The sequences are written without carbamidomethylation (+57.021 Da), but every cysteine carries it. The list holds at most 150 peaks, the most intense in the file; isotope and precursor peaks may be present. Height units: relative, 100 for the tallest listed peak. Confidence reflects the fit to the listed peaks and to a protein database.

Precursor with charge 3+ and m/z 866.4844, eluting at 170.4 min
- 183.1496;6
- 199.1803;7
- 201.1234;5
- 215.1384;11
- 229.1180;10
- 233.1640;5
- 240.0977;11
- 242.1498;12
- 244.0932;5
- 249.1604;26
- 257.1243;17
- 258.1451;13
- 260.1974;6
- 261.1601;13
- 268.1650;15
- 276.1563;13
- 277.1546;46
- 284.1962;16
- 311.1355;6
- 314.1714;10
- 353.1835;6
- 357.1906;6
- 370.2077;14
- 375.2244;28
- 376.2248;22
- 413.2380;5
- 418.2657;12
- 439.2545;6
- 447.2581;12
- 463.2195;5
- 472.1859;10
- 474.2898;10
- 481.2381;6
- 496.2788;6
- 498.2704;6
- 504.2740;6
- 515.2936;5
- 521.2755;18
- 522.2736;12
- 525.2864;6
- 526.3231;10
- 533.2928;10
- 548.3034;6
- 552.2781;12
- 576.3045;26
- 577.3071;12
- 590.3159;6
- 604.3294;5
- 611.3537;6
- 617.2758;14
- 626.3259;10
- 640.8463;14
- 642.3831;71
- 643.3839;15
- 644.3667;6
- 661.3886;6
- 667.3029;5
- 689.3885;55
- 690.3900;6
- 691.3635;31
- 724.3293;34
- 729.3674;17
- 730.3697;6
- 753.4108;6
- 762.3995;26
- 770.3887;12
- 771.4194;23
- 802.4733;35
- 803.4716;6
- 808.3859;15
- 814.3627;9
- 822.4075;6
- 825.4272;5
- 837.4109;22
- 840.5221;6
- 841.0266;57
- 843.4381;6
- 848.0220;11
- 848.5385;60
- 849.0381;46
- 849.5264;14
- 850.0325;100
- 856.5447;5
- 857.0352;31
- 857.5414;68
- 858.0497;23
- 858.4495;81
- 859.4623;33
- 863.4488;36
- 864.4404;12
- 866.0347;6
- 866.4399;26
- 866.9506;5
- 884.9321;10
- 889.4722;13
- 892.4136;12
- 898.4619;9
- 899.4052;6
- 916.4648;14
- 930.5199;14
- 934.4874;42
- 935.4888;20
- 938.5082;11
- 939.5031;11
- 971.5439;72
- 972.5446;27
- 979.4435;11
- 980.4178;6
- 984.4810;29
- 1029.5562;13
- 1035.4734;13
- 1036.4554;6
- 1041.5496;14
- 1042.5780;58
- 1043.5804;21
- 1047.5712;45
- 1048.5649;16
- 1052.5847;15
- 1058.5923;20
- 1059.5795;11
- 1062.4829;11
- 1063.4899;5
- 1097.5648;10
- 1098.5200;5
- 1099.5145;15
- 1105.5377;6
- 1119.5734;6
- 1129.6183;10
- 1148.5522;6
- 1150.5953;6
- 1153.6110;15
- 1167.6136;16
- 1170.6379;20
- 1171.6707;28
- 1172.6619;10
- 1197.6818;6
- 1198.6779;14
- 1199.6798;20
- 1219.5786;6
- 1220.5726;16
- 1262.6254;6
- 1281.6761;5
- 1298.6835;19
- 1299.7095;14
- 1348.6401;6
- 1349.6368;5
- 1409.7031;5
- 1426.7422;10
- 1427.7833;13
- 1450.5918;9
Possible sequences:
1. IYVAELIQQLQQQALSEPAVVQ[Deamidated]K: 99%
Calculated mass: 2596.4112 Da
Mass error: +7.8 ppm
Matched intensity: 37%
Bond coverage: 18 of 22
Protein: Large ribosomal subunit protein bL28m (MRPL28, Q13084)
Protein positions: 229-251
Taxon: Homo sapiens
Neutral mass: 2596.431 Da
Order not shown by the fragments: I1-Y2, V3-A4, P18-A19, Q22-K23
Peak annotations: a2 at 249.1604, y2-H2O at 258.1451, internal PAV at 268.1650, y2 at 276.1563, b2 at 277.1546, internal AEL at 314.1714, internal IQQ at 370.2077, y3 at 375.2244, internal VAEL at 413.2380, b4 at 447.2581, internal YVAE at 463.2195, y4 at 474.2898, internal PAVVQ[Deamidated] at 496.2788, internal QQLQ at 498.2704, b5 at 576.3045, b5 M+1 at 577.3071, y12-H2O++ at 640.8463, y6 at 642.3831, y6 M+1 at 643.3839, a6 at 661.3886, b6 at 689.3885, b6 M+1 at 690.3900, y7-H2O at 753.4108, y7 at 771.4194, b7 at 802.4733, b7 M+1 at 803.4716, y8 at 858.4495, y16-H2O++ at 889.4722, b8 at 930.5199, y9 at 971.5439, y9 M+1 at 972.5446, b9-NH3 at 1041.5496, y10 at 1042.5780, y10 M+1 at 1043.5804, b9 at 1058.5923, y11-NH3 at 1153.6110, y11 at 1170.6379, b10 at 1171.6707, y12-NH3 at 1281.6761, y12 at 1298.6835, b11 at 1299.7095, y13-NH3 at 1409.7031, y13 at 1426.7422, b12 at 1427.7833

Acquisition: Sample source (organism): Homo sapiens. Conditions of this sample: run type: fraction series; material: cell lysate tryptic digest; method: 2D SCX-RP UHPLC-MS/MS, long gradients; fraction: SCX 20 mM salt step. Peptides were generated by digestion with trypsin. Fragmentation method: HCD.